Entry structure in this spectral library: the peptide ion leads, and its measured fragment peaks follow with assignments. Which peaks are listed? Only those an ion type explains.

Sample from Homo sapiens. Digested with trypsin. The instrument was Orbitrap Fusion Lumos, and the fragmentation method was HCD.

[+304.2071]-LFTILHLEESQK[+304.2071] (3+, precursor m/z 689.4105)
110.071 60 imm H
120.081 4 imm F
223.155 9 int(LH-CO)
251.150 13 int(LH)
305.214 10 cleaved tag
364.234 3 int(ILH)
390.303 3 a(1)
418.298 18 b(1)
451.320 40 y(1)
515.324 44 b(6)(2+)
562.352 4 y(2)-NH3
565.367 9 b(2)
571.866 14 b(7)(2+)
579.378 11 y(2)
587.823 13 y(7)(2+)
636.388 18 b(8)(2+)
648.403 14 b(3)-H2O
666.412 71 b(3)
683.407 4 prec-H2O(3+)
700.908 11 b(9)(2+)
751.504 8 a(4)
761.488 13 b(4)-H2O
777.441 4 y(4)-H2O
779.498 66 b(4)
795.453 28 y(4)
864.587 4 a(5)
892.582 100 b(5)
906.484 7 y(5)-H2O
924.496 47 y(5)
1029.640 6 b(6)
1037.579 31 y(6)
1174.638 11 y(7)
1287.723 5 y(8)
Reliability: 0.99

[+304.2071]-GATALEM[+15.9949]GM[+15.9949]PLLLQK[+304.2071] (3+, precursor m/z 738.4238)
177.069 8 int(M[+15.9949]G-CO)
183.149 55 int(PL-CO)
205.064 18 int(M[+15.9949]G)
211.144 21 int(PL)
259.074 9 int(EM[+15.9949]-H2O)
277.085 13 int(EM[+15.9949])
305.214 11 cleaved tag
316.096 14 int(EM[+15.9949]G-H2O)
324.228 26 int(PLL)
334.106 17 int(EM[+15.9949]G)
352.099 10 int(M[+15.9949]GM[+15.9949])
358.179 5 int(M[+15.9949]PL)
390.169 9 int(LEM[+15.9949])
433.273 9 b(2)
437.311 6 int(PLLL)
451.320 70 y(1)
508.345 16 y(6)(2+)
516.311 5 b(3)-H2O
534.320 23 b(3)
561.368 10 y(2)-H2O
562.352 24 y(2)-NH3
577.363 5 a(4)
579.378 78 y(2)
587.348 8 b(4)-H2O
605.357 92 b(4)
690.446 7 a(5)
692.462 100 y(3)
718.441 91 b(5)
805.546 54 y(4)
819.488 7 a(6)
847.483 76 b(6)
918.629 9 y(5)
930.521 6 b(7)-CH4SO
987.541 13 b(8)-CH4SO
994.518 16 b(7)
1015.682 68 y(6)
1051.539 30 b(8)
1134.575 24 b(9)-CH4SO
1198.574 39 b(9)
Reliability: 0.99

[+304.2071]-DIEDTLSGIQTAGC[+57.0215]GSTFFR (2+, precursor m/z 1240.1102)
175.119 22 y(1)
305.214 16 cleaved tag
420.241 100 b(1)
505.332 12 a(2)
533.324 30 b(2)
662.368 36 b(3)
714.353 22 y(6)
777.395 82 b(4)
874.388 10 y(7)
878.443 35 b(5)
914.380 11 y(8)-NH3
931.411 20 y(8)
963.529 10 a(6)
973.518 11 b(6)-H2O
991.526 33 b(6)
1002.445 16 y(9)
1078.559 17 b(7)
1103.491 20 y(10)
1104.495 27 y(10)+i
1135.580 13 b(8)
1214.535 11 y(11)-NH3
1231.603 40 prec-NH3(2+)
1248.666 25 b(9)
1344.631 9 y(12)
1345.635 13 y(12)+i
1376.723 13 b(10)
1401.656 20 y(13)
1488.686 15 y(14)
1702.827 16 y(16)
Reliability: 0.99

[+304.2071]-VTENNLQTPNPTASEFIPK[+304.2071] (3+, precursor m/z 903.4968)
212.102 9 int(PN)
305.214 3 cleaved tag
404.282 8 b(1)
451.320 9 y(1)
486.219 3 int(PTASE)
505.330 4 b(2)
548.372 100 y(2)
633.287 5 int(PTASEF)
634.373 6 b(3)
661.457 10 y(3)
748.416 8 b(4)
808.525 7 y(4)
862.458 18 b(5)
947.547 3 a(6)
975.543 19 b(6)
1024.598 6 y(6)
1075.605 3 a(7)
1095.635 3 y(7)
1103.601 23 b(7)
1186.639 6 b(8)-H2O
1204.648 25 b(8)
1293.739 3 y(9)
1415.745 6 b(10)
Reliability: 0.99

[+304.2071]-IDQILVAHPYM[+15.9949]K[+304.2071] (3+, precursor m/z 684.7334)
110.071 84 imm H
136.076 18 imm Y
305.214 14 cleaved tag
397.740 13 y(4)-CH4SO(2+)
418.299 12 b(1)
429.739 21 y(4)(2+)
451.320 59 y(1)
533.326 23 b(2)
534.357 22 y(2)-CH4SO
598.357 17 y(2)
661.384 54 b(3)
663.400 41 prec-CH4SO(3+)
697.420 17 y(3)-CH4SO
774.469 86 b(4)
794.473 100 y(4)-CH4SO
858.471 51 y(4)
887.552 64 b(5)
986.621 49 b(6)
1057.658 68 b(7)
Reliability: 0.99